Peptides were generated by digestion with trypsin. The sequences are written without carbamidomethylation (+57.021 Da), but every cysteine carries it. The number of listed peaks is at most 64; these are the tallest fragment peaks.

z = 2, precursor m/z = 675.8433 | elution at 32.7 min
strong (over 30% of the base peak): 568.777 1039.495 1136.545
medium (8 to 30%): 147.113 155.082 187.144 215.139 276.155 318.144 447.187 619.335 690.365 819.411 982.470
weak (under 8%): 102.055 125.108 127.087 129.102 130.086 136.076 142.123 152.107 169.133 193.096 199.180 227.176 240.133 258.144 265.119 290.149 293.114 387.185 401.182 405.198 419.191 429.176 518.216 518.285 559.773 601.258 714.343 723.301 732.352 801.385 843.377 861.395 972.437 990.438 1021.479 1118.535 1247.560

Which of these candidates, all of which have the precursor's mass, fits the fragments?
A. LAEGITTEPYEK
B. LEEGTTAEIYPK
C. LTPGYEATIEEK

C (LTPGYEATIEEK). b and y ions matched: 2 for A, 1 for B and 13 for C.

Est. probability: 0.99
Peak assignments: 568.777 -> y10(2+) | 1039.495 -> y9 | 1136.545 -> y10 | 982.470 -> y8 | 187.144 -> a2 | 155.082 -> PG internal | 690.365 -> y6 | 819.411 -> y7 | 215.139 -> b2 | 447.187 -> PGYE internal | 619.335 -> y5 | 276.155 -> y2 | 318.144 -> PGY internal | 147.113 -> y1 | 405.198 -> y3 | 387.185 -> y3-H2O | 258.144 -> y2-H2O | 136.076 -> Y immonium | 714.343 -> b7-H2O | 129.102 -> y1-H2O | 127.087 -> PG-CO internal | 559.773 -> y10-H2O(2+) | 518.285 -> y4 | 130.086 -> y1-NH3 | 419.191 -> TPGY internal | 293.114 -> YE internal | 1021.479 -> y9-H2O | 1118.535 -> y10-H2O | 732.352 -> b7 | 102.055 -> E immonium | 265.119 -> YE-CO internal